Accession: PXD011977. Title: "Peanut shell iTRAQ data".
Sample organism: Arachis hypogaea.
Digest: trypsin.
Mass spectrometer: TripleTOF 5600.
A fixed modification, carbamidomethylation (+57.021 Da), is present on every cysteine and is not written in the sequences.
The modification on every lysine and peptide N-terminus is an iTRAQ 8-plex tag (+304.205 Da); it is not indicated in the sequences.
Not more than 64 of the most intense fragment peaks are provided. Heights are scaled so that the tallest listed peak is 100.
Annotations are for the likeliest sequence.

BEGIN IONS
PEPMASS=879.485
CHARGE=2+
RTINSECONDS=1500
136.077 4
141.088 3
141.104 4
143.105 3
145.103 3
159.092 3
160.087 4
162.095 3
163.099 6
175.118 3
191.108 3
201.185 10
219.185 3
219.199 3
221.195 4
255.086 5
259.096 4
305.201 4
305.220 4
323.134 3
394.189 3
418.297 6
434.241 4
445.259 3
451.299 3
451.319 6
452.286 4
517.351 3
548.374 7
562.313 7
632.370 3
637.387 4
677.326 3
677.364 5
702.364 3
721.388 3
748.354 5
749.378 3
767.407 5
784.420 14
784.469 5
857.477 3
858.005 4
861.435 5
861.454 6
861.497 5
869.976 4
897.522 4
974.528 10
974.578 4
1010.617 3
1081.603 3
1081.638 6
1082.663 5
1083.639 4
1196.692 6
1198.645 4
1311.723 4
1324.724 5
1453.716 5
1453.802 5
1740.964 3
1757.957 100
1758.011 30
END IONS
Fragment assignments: y1 +R 175.118; y4 +QAA 445.259; y7 +PLE 784.420; y8 +I 897.522; y9 +L 1010.617; y10 +A 1081.638; y12 +QD 1324.724; b2 +EQ 562.313; b5 +DAL 861.454; b6 +I 974.528; y7-NH3 767.407
ID: EQDALIPLEQAAR (99%)
Theoretical neutral mass: 1756.9626 Da
Bond coverage: 8 of 12
Observed mass: 1756.955 Da
Residues the ladder does not order: P7-E9, Q10-A12